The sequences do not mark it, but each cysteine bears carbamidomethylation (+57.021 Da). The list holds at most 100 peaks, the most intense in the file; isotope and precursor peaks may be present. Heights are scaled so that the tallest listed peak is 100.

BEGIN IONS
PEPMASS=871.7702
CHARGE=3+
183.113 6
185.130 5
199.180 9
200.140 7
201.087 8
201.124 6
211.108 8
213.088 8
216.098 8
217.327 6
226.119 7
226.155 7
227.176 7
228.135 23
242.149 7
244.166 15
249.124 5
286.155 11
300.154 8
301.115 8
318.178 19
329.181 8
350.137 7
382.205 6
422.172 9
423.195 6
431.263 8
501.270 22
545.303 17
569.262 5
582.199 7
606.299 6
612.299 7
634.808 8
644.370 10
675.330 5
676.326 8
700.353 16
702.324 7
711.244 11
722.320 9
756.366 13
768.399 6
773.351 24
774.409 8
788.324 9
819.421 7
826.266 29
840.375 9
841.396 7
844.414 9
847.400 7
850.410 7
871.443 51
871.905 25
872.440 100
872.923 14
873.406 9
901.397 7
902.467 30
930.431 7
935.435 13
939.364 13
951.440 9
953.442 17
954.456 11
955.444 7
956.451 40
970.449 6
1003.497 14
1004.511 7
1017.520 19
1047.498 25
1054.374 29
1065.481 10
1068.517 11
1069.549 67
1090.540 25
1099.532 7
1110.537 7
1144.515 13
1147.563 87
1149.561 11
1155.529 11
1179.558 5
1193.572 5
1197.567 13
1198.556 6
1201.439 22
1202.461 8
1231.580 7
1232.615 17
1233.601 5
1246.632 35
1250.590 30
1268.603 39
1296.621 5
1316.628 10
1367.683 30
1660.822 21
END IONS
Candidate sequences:
1. INTAMN[+0.9840]GHLPFAVVGSTEEVNIGNK - probable
Modified residues: deamidation on N6
Chemical formula: C113H181N31O38S
Error: -0.6 ppm
Intensity explained: 35%
Backbone bonds with an ion: 16 of 24
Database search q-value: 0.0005
Protein match: Septin (septin10, Q568B3)
Taxon: Danio rerio
Order taken from the database: A4-H8, P10-F11, G23-K25
Identified fragments:
318.178 → y3
431.263 → y4
545.303 → y5
644.370 → y6
902.467 → y8
1003.497 → y9
1090.540 → y10
1147.563 → y11
1246.632 → y12
1660.822 → y16
1193.572 → y23^2
1250.590 → y24^2
228.135 → b2
329.181 → b3
840.375 → b8
953.442 → b9
1197.567 → b11
1268.603 → b12
634.808 → b12^2
1367.683 → b13
700.353 → y14-NH3^2
211.108 → b2-NH3
382.205 → b4-H2O
935.435 → b9-H2O
1179.558 → b11-H2O
675.330 → b13-H2O^2
200.140 → a2
423.195 → N[+0.9840]GHL internal

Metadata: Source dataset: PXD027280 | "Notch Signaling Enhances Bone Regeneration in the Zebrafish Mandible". Sample origin: Danio rerio. Conditions of this sample: material: regenerating mandible tissue. Digestion of the proteins employed trypsin. The measurements were made on Q Exactive HF. Charge deconvolution was applied to those fragments whose charge was readable.